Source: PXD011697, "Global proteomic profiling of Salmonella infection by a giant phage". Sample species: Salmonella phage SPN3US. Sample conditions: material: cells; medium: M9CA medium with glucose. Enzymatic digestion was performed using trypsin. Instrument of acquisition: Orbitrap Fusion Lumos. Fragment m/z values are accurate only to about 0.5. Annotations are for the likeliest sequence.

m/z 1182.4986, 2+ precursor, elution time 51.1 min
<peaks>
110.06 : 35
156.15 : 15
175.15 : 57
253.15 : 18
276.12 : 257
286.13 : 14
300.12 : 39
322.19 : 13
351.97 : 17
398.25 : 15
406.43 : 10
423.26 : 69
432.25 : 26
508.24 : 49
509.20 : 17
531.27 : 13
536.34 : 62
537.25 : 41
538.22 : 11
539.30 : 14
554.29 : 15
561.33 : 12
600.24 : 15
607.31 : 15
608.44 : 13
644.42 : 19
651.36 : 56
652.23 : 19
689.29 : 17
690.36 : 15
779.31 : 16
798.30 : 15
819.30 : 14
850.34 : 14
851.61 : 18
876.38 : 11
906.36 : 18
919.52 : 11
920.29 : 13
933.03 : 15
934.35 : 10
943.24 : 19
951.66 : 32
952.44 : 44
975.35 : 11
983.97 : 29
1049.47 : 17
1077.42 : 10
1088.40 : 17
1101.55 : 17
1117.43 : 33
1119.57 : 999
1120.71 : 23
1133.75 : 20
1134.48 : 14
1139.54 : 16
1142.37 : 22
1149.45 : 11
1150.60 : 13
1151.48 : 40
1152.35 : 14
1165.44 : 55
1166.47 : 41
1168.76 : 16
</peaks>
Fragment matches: imm. H at 110.06; y1+ at 175.15; b3+ at 300.12; y3+ at 432.25; a5+ at 508.24; b5+ at 536.34; b6+ at 651.36; b6+ iso1 at 652.23; b10+ at 951.66; y8+ at 1151.48; y8+ iso1 at 1152.35
Candidates: {"IGEVHDGAATM(+15.99)DWM(+15.99)EQEQER": "almost certain, 99%"}
PTMs: oxidation on M11 and oxidation on M14
Elemental formula: C96H146N28O38S2
Monoisotopic mass: 2362.9794 Da
Intensity explained: 16%
Backbone bonds with an ion: 7 of 19
Order not fixed by the main ion series: I1-E3, V4-H5, G7-T10, M11-D12, W13-E17, Q18-E19